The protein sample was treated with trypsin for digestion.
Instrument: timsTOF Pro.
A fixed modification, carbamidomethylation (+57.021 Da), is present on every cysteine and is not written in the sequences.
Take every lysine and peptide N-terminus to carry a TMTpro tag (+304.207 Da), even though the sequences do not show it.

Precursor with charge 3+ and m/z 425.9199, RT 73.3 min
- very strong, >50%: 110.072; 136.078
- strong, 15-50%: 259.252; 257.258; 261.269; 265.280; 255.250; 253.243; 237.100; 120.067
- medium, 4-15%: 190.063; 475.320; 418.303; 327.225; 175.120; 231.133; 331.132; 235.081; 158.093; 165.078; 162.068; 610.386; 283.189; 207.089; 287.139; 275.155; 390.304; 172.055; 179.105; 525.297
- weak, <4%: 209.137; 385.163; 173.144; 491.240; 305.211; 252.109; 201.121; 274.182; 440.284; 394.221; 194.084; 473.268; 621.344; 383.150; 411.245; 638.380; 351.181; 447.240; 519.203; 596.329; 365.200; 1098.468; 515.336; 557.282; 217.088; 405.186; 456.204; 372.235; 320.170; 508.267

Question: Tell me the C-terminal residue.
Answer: Arginine, R.

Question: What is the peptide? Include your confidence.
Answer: LGYLNHVR (confidence 0.99)

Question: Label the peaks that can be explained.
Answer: 175.120 y1, 274.182 y2, 411.245 y3, 525.297 y4, 418.303 b1, 475.320 b2, 638.380 b3, 158.093 y1-NH3, 394.221 y3-NH3, 508.267 y4-NH3, 621.344 y5-NH3, 390.304 a1, 610.386 a3, 110.072 Imm-H, 136.078 Imm-Y

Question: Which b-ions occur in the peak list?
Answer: b1, b2 and b3.

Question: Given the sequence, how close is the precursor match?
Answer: With a calculated m/z of 425.9213, the error comes to -3.2 ppm.

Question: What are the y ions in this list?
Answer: y1, y2, y3 and y4.

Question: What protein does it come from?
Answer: CDK-activating kinase assembly factor MAT1 (Mnat1, A0A8C2M2X6), residues 269 to 276.